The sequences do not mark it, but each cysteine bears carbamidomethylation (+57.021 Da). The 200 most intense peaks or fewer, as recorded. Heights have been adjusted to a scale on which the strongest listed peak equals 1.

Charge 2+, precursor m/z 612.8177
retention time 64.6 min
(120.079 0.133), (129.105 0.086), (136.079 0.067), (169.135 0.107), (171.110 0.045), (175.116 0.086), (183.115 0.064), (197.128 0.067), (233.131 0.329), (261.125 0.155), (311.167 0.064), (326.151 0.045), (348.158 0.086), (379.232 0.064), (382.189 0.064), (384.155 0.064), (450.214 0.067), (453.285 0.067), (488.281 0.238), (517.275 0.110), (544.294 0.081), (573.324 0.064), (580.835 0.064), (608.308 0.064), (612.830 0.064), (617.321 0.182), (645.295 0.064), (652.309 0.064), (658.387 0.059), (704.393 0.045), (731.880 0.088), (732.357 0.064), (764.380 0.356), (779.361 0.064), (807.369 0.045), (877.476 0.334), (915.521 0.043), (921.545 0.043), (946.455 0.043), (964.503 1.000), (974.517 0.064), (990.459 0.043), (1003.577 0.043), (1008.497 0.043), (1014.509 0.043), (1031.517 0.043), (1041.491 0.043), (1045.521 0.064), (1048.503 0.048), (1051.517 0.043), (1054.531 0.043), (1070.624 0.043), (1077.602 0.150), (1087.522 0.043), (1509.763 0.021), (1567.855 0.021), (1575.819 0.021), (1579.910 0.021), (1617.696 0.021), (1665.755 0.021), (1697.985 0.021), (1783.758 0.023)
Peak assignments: 175.12 -> y1+ +R; 488.28 -> y4+ +AIE; 617.32 -> y5+ +E; 764.38 -> y6+ +F; 877.48 -> y7+ +L; 964.50 -> y8+ +S; 1077.60 -> y9+ +I; 261.13 -> b2+ +M[+15.9949]I; 348.16 -> b3+ +S; 608.31 -> b5+ +LF; 197.13 -> b2-CH4SO+; 233.13 -> a2+; 120.08 -> imm F
Proposed sequence: M[+15.9949]ISLFEAIER (99%)
Calculated monoisotopic mass: 1223.6220 Da
Intensity explained: 55%
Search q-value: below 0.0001

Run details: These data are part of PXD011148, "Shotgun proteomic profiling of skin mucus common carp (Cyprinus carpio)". Origin (species): Cyprinus carpio. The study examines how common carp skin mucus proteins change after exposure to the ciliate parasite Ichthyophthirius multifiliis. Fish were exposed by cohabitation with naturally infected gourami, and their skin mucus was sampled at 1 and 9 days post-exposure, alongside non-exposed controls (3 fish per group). Digestion was done with trypsin. The instrument used was TripleTOF 5600.